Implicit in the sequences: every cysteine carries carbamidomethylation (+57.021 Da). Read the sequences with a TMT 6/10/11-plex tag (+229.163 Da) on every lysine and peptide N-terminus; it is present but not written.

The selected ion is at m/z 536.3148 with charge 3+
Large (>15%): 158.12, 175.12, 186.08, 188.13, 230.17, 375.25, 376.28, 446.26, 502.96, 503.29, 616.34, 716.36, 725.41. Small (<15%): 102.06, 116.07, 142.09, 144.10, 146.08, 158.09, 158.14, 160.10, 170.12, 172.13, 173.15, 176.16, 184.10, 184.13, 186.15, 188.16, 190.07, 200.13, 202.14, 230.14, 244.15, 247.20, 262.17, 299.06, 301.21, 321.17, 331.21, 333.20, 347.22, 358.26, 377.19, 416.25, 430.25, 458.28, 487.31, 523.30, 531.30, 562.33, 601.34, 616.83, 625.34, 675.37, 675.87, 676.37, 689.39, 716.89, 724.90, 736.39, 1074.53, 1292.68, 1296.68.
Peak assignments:
102.06,Imm-E
230.17,tag ion
301.21,b(1)
358.26,y(1)-H2O
376.28,y(1)
430.25,b(2)
523.30,b(5)++
531.30,a(3)
Candidate: AEEKEADK
ID confidence: 0.90
Modified residues: only the fixed ones | Species: Mus musculus | Residues whose order the peaks leave open: E3-E5, A6-D7

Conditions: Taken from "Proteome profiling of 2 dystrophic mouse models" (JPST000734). Species sampled: Mus musculus. The sample: strain: C57BL/6 background; material: tibialis anterior muscle; health: mixed: healthy and Duchenne muscular dystrophy models; multiplexed genotypes: wild type, mdx, mdx52 (3 mice each); fraction: IEF fraction 45. Proteins were cut into peptides with trypsin. Which instrument and fragmentation? Q Exactive and HCD.